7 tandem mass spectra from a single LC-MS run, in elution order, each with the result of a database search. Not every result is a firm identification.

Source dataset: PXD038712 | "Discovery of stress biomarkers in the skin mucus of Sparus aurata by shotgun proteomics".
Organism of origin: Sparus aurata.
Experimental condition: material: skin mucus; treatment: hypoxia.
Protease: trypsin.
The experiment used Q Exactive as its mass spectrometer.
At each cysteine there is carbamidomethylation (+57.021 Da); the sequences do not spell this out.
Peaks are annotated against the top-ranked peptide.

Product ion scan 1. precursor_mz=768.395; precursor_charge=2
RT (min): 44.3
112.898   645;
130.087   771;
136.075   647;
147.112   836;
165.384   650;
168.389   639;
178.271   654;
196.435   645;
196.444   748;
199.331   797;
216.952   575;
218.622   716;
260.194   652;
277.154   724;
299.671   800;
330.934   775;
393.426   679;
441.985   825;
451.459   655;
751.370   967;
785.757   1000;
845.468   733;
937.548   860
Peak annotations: -
Peptide call: no reliable match

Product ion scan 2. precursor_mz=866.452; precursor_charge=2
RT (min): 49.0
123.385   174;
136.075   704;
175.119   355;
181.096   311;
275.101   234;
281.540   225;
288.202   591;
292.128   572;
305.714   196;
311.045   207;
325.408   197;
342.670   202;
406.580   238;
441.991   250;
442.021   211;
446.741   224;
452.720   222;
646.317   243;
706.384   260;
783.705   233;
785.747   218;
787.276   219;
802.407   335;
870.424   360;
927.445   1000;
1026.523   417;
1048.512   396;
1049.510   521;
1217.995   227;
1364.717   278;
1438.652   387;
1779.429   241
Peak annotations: -
Peptide call: unassigned

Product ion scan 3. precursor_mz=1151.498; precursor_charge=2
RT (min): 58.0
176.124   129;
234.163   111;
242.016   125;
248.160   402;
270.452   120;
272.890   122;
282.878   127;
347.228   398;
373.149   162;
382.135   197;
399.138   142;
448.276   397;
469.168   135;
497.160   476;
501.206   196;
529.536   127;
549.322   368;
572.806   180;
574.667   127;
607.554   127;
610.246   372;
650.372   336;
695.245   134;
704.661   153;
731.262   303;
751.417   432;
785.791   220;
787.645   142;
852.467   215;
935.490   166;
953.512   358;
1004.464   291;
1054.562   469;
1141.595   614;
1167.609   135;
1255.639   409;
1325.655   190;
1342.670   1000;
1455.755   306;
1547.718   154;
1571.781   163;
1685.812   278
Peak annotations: -
Peptide call: not identified

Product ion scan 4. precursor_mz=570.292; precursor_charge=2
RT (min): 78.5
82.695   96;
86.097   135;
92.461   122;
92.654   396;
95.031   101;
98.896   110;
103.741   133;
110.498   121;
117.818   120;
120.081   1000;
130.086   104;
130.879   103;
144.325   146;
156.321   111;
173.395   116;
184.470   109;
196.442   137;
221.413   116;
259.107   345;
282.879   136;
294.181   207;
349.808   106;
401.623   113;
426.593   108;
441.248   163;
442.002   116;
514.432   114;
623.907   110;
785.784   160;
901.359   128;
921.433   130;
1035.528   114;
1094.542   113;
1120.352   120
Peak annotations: -
Peptide call: not identified

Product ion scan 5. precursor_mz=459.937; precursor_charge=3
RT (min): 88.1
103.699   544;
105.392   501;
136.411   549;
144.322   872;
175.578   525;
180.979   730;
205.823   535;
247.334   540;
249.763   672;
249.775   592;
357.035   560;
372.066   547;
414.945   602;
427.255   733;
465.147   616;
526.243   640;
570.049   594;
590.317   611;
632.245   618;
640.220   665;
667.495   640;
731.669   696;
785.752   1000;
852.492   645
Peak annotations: -
Peptide call: unassigned

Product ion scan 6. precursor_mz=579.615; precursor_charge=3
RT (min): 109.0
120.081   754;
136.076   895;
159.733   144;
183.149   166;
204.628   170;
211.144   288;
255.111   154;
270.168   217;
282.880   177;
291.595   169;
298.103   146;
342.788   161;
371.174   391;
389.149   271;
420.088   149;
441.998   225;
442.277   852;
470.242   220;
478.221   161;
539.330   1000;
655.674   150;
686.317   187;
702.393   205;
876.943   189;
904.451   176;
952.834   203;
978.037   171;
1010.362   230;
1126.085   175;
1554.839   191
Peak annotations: 442.277 = y4+, 539.330 = y5+, 270.168 = y5++, 702.393 = y6+, 904.451 = y8+, 211.144 = b2+, 371.174 = b3+, 470.242 = b4+, 686.317 = b6+, 183.149 = a2+, 389.149 = CVE internal, 120.081 = Imm-F, 136.076 = Imm-Y
Peptide call: PLCVESFSDYPPLGR (0.90)
Order not fixed by the main ion series: P1-L2, E5-S6, S8-D9, P12-R15

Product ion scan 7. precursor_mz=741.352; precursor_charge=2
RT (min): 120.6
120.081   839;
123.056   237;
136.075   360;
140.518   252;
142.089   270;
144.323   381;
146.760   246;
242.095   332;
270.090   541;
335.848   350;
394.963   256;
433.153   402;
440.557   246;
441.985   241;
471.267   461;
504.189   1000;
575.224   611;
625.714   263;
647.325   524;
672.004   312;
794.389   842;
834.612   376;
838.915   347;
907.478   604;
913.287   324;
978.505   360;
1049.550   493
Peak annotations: -
Peptide call: unknown